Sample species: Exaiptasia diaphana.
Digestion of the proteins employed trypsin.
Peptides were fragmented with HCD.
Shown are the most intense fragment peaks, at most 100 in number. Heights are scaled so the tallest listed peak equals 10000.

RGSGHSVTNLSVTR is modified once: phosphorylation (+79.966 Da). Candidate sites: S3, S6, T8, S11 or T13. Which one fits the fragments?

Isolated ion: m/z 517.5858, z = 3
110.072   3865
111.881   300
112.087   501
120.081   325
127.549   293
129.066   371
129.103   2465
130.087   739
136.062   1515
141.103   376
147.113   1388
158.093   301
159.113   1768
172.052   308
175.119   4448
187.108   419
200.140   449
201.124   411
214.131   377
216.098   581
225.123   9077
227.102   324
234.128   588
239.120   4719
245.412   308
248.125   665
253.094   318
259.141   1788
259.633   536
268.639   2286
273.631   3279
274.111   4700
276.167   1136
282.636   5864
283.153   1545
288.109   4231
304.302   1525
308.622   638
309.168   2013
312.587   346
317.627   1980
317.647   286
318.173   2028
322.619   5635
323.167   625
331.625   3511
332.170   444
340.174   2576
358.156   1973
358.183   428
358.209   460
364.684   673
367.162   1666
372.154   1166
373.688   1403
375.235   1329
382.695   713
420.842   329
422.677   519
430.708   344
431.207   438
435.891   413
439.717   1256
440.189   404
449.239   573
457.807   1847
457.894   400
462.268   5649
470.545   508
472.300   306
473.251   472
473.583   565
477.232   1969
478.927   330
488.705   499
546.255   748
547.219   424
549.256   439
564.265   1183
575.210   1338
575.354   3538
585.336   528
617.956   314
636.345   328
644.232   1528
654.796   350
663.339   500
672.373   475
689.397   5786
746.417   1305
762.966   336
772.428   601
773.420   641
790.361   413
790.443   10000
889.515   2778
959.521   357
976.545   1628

The modification lies on S3, hence RGS[Phospho]GHSVTNLSVTR. It is S3, and not S6, that fits b5(2+) at 288.109, b5 at 575.210 and y9 at 976.545. It is S3, and not T8, that fits b5(2+) at 288.109, b6(2+) at 331.625 and y7 at 790.443. y4 at 462.268, y6 at 689.397 and y7 at 790.443 will fit S3 but will not fit S11.

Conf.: 99%
Peak identities: 175.119 y1, 276.167 y2, 375.235 y3, 462.268 y4, 575.354 y5, 689.397 y6, 790.443 y7, 889.515 y8, 976.545 y9, 214.131 b2, 575.210 b5, 288.109 b5(2+), 331.625 b6(2+), 488.705 b9(2+), 158.093 y1-17, 259.141 y2-17, 358.209 y3-17, 672.373 y6-17, 772.428 y7-18, 773.420 y7-17, 959.521 y9-17, 283.153 b3-98, 340.174 b4-98, 477.232 b5-98, 239.120 b5-98(2+), 564.265 b6-98, 644.232 b6-18, 282.636 b6-98(2+), 322.619 b6-18(2+), 663.339 b7-98, 332.170 b7-98(2+), 372.154 b7-18(2+), 382.695 b8-98(2+), 422.677 b8-18(2+), 439.717 b9-98(2+), 547.219 a5, 159.113 internal-SV-28, 187.108 internal-SV, 201.124 internal-VT, 216.098 internal-TN, 110.072 Imm-H, 112.087 Imm-R-17